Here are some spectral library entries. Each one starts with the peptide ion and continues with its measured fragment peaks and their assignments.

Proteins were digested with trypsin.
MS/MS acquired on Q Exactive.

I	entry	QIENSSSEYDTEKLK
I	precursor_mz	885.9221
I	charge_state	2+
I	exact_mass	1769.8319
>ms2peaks
mz: 102.055; I: 175; id: Imm-E
mz: 129.066; I: 170
mz: 129.102; I: 855; id: y1-18
mz: 130.087; I: 139; id: y1-17
mz: 136.075; I: 206; id: Imm-Y
mz: 144.444; I: 79
mz: 147.112; I: 352; id: y1
mz: 196.144; I: 663
mz: 197.128; I: 861
mz: 207.202; I: 81
mz: 214.154; I: 1000; id: a2
mz: 224.138; I: 142; id: b2-18
mz: 225.120; I: 137; id: b2-17
mz: 260.195; I: 105; id: y2
mz: 313.112; I: 125
mz: 314.171; I: 101
mz: 340.210; I: 86
mz: 353.179; I: 132; id: b3-18
mz: 371.191; I: 93; id: b3
mz: 372.019; I: 98
mz: 388.291; I: 103; id: y3
mz: 442.626; I: 151
mz: 442.693; I: 173
mz: 443.213; I: 127
mz: 511.214; I: 98
mz: 555.236; I: 195; id: b5-17
mz: 618.383; I: 262; id: y5
mz: 674.719; I: 139
mz: 723.889; I: 130
mz: 733.409; I: 105; id: y6
mz: 1112.551; I: 186; id: y9
mz: 1184.539; I: 143
mz: 1529.660; I: 156
$$$$
Estimated probability: 0.99

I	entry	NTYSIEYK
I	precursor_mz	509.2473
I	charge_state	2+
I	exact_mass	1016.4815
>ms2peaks
mz: 107.049; I: 32
mz: 111.055; I: 27
mz: 119.049; I: 23
mz: 120.080; I: 62
mz: 126.055; I: 85
mz: 129.065; I: 163
mz: 129.102; I: 383; id: y1-18
mz: 130.086; I: 270; id: y1-17
mz: 136.075; I: 1000; id: Imm-Y
mz: 143.081; I: 260
mz: 146.060; I: 81
mz: 147.112; I: 429; id: y1
mz: 153.066; I: 47
mz: 170.092; I: 70
mz: 171.076; I: 280
mz: 173.128; I: 266; id: SI-28 internal
mz: 182.081; I: 74
mz: 185.164; I: 103
mz: 186.123; I: 26
mz: 188.071; I: 24
mz: 188.102; I: 368; id: a2
mz: 193.097; I: 51
mz: 198.088; I: 95; id: b2-18
mz: 201.123; I: 219; id: SI internal
mz: 202.085; I: 90
mz: 204.134; I: 158
mz: 206.080; I: 29
mz: 215.139; I: 28; id: IE-28 internal
mz: 216.098; I: 110; id: b2
mz: 219.112; I: 34
mz: 223.106; I: 55; id: YS-28 internal
mz: 233.091; I: 62; id: YS-18 internal
mz: 237.122; I: 133; id: TY-28 internal
mz: 239.103; I: 24
mz: 243.133; I: 105; id: IE internal
mz: 247.107; I: 133; id: TY-18 internal
mz: 251.102; I: 606; id: YS internal
mz: 265.117; I: 87; id: TY internal
mz: 275.102; I: 88; id: EY-18 internal
mz: 279.097; I: 56
mz: 292.164; I: 83; id: y2-18
mz: 293.112; I: 29; id: EY internal
mz: 301.081; I: 27
mz: 303.203; I: 97
mz: 310.175; I: 578; id: y2
mz: 317.115; I: 30
mz: 330.165; I: 187; id: SIE internal
mz: 334.138; I: 72
mz: 336.117; I: 79
mz: 346.174; I: 81
mz: 362.133; I: 66; id: b3-17
mz: 418.228; I: 52
mz: 421.208; I: 296; id: y3-18
mz: 431.154; I: 23
mz: 437.166; I: 101
mz: 439.219; I: 179; id: y3
mz: 442.511; I: 32
mz: 493.228; I: 75; id: YSIE internal
mz: 552.301; I: 105; id: y4
mz: 638.310; I: 28
mz: 639.332; I: 389; id: y5
mz: 739.358; I: 68
mz: 802.396; I: 140; id: y6
mz: 803.386; I: 42
$$$$
Estimated probability: 0.99

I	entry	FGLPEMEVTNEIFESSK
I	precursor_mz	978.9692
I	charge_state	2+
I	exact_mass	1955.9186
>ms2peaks
mz: 102.055; I: 39; id: Imm-E
mz: 104.053; I: 37; id: Imm-M
mz: 120.081; I: 273; id: Imm-F
mz: 129.102; I: 99; id: y1-18
mz: 130.087; I: 55; id: y1-17
mz: 147.113; I: 94; id: y1
mz: 177.103; I: 59; id: a2
mz: 199.108; I: 513; id: PE-28 internal
mz: 201.124; I: 28; id: VT internal
mz: 205.097; I: 271; id: b2
mz: 216.098; I: 51; id: TN internal
mz: 227.103; I: 1000; id: PE internal
mz: 233.096; I: 63; id: EM-28 internal
mz: 234.145; I: 154; id: y2
mz: 244.093; I: 67; id: NE internal
mz: 261.091; I: 160; id: EM internal
mz: 261.159; I: 24; id: IF internal
mz: 277.119; I: 63; id: FE internal
mz: 302.150; I: 27
mz: 318.181; I: 38; id: b3
mz: 321.178; I: 363; id: y3
mz: 345.142; I: 136; id: TNE internal
mz: 357.176; I: 51; id: NEI internal
mz: 358.143; I: 356; id: PEM internal
mz: 360.159; I: 62; id: MEV internal
mz: 390.132; I: 47; id: EME internal
mz: 390.203; I: 24; id: EIF internal
mz: 431.261; I: 45
mz: 432.209; I: 101; id: y4-18
mz: 441.187; I: 41
mz: 444.208; I: 48; id: EVTN internal
mz: 450.220; I: 210; id: y4
mz: 458.224; I: 58; id: TNEI internal
mz: 459.191; I: 55
mz: 469.175; I: 36
mz: 487.186; I: 489; id: PEME internal
mz: 487.251; I: 68
mz: 555.241; I: 47
mz: 558.256; I: 63
mz: 573.251; I: 64
mz: 579.272; I: 22
mz: 586.253; I: 115; id: PEMEV internal
mz: 587.267; I: 25
mz: 597.289; I: 513; id: y5
mz: 647.322; I: 24
mz: 687.310; I: 40
mz: 704.288; I: 62
mz: 710.372; I: 236; id: y6
mz: 821.389; I: 48
mz: 839.412; I: 146; id: y7
mz: 913.367; I: 23
mz: 930.393; I: 106
mz: 953.457; I: 229; id: y8
mz: 1036.473; I: 32
mz: 1054.504; I: 636; id: y9
mz: 1153.575; I: 354; id: y10
mz: 1264.603; I: 24; id: y11-18
mz: 1282.617; I: 308; id: y11
mz: 1413.650; I: 387; id: y12
mz: 1415.644; I: 77
mz: 1542.667; I: 69
mz: 1543.681; I: 110
mz: 1639.740; I: 123
mz: 1639.763; I: 105; id: y14
$$$$
Estimated probability: 0.99

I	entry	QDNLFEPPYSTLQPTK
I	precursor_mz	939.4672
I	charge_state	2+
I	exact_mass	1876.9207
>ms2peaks
mz: 101.070; I: 100; id: a1
mz: 120.081; I: 127; id: Imm-F
mz: 129.102; I: 40; id: y1-18
mz: 136.075; I: 61; id: Imm-Y
mz: 147.112; I: 68; id: y1
mz: 181.060; I: 32
mz: 200.139; I: 58; id: NL-28 internal
mz: 226.082; I: 68; id: b2-18
mz: 227.066; I: 122; id: b2-17
mz: 228.133; I: 36; id: NL internal
mz: 230.077; I: 104; id: DN internal
mz: 233.127; I: 79; id: PY-28 internal
mz: 243.108; I: 30
mz: 244.092; I: 220; id: b2
mz: 248.160; I: 52; id: y2
mz: 261.122; I: 29; id: PY internal
mz: 277.117; I: 53; id: FE internal
mz: 296.086; I: 48
mz: 313.113; I: 30
mz: 323.098; I: 51
mz: 327.202; I: 34; id: y3-18
mz: 330.142; I: 39; id: a3
mz: 340.124; I: 126; id: b3-18
mz: 341.107; I: 423; id: b3-17
mz: 343.160; I: 72; id: DNL internal
mz: 345.213; I: 269; id: y3
mz: 358.134; I: 326; id: b3
mz: 358.175; I: 87; id: PPY internal
mz: 375.202; I: 50; id: NLF internal
mz: 391.160; I: 33
mz: 409.172; I: 42
mz: 425.214; I: 70
mz: 426.197; I: 190
mz: 443.222; I: 47; id: a4
mz: 445.208; I: 128; id: PPYS internal
mz: 453.208; I: 93; id: b4-18
mz: 454.193; I: 159; id: b4-17
mz: 455.259; I: 54; id: y4-18
mz: 456.244; I: 144; id: y4-17
mz: 469.206; I: 42
mz: 471.217; I: 125; id: b4
mz: 473.269; I: 33; id: y4
mz: 528.243; I: 79
mz: 546.252; I: 78; id: PPYST internal
mz: 556.241; I: 77
mz: 586.354; I: 30; id: y5
mz: 601.261; I: 39; id: b5-17
mz: 621.261; I: 42
mz: 631.344; I: 84
mz: 641.328; I: 66
mz: 659.337; I: 88; id: PPYSTL internal
mz: 676.363; I: 149
mz: 729.313; I: 62; id: b6-18
mz: 759.394; I: 53
mz: 769.383; I: 54
mz: 774.437; I: 66; id: y7
mz: 787.396; I: 428
mz: 1034.551; I: 74; id: y9
mz: 1035.539; I: 43
mz: 1113.589; I: 66; id: y10-18
mz: 1131.601; I: 1000; id: y10
mz: 1242.626; I: 63; id: y11-18
mz: 1260.633; I: 67; id: y11
mz: 1407.699; I: 62; id: y12
$$$$
Estimated probability: 0.99

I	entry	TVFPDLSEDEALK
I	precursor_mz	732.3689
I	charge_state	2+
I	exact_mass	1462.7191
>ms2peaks
mz: 101.071; I: 86
mz: 111.967; I: 100
mz: 120.081; I: 802; id: Imm-F
mz: 126.835; I: 42
mz: 129.102; I: 271; id: y1-18
mz: 130.087; I: 43; id: y1-17
mz: 136.076; I: 200
mz: 147.113; I: 236; id: y1
mz: 152.590; I: 46
mz: 169.133; I: 66
mz: 173.129; I: 1000; id: a2
mz: 180.101; I: 48
mz: 183.148; I: 62
mz: 187.109; I: 69
mz: 187.144; I: 265
mz: 197.128; I: 115
mz: 201.124; I: 800; id: b2
mz: 213.087; I: 357; id: PD internal
mz: 215.139; I: 85
mz: 217.135; I: 74
mz: 310.214; I: 68
mz: 326.172; I: 114; id: PDL internal
mz: 447.873; I: 65
mz: 558.779; I: 68; id: y10^2
mz: 657.264; I: 97
mz: 700.852; I: 26
mz: 704.350; I: 80; id: y6
mz: 791.378; I: 111; id: y7
mz: 817.051; I: 62
mz: 904.460; I: 73; id: y8
mz: 906.459; I: 72
mz: 1019.487; I: 135; id: y9
mz: 1116.530; I: 272; id: y10
mz: 1260.638; I: 88
mz: 1399.693; I: 234
$$$$
Estimated probability: 0.99